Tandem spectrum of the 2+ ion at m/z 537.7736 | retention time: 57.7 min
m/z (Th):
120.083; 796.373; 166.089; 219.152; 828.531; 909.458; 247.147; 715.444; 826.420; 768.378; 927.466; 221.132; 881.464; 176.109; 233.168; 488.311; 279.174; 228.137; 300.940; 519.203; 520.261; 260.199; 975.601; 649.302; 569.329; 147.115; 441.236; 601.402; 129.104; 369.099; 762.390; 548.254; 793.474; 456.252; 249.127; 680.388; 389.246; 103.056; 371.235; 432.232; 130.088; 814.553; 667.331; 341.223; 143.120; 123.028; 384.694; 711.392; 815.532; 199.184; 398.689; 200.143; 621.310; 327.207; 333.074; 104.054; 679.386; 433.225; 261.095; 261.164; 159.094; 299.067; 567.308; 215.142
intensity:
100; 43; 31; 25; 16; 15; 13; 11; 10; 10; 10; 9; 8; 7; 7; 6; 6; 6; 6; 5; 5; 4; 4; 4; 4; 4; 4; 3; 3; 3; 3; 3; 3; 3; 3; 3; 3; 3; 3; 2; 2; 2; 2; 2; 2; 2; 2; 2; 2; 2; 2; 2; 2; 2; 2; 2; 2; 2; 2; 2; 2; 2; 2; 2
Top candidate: FTDRFELF
Confidence: 99%
PTMs: none; Formula: C52H71N11O14; Error: +13.4 ppm; Explained intensity: 58%; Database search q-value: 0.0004; Observed mass: 1073.533 Da; Specificity: one end was not made by the enzyme; Order not fixed by the main ion series: none
Peaks accounted for:
120.08 → immonium F
166.09 → y1
221.13 → a2
249.13 → b2
261.16 → y2-H2O
279.17 → y2
398.69 → b6²⁺
433.23 → internal RFE
520.26 → b4
548.25 → internal DRFE
667.33 → b5
711.39 → y5
768.38 → a6
796.37 → b6
826.42 → y6
881.46 → a7
909.46 → b7
927.47 → y7

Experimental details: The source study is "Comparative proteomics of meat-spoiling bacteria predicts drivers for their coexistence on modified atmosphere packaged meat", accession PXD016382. Protease for the digest: trypsin. These are HCD spectra acquired on Q Exactive HF-X.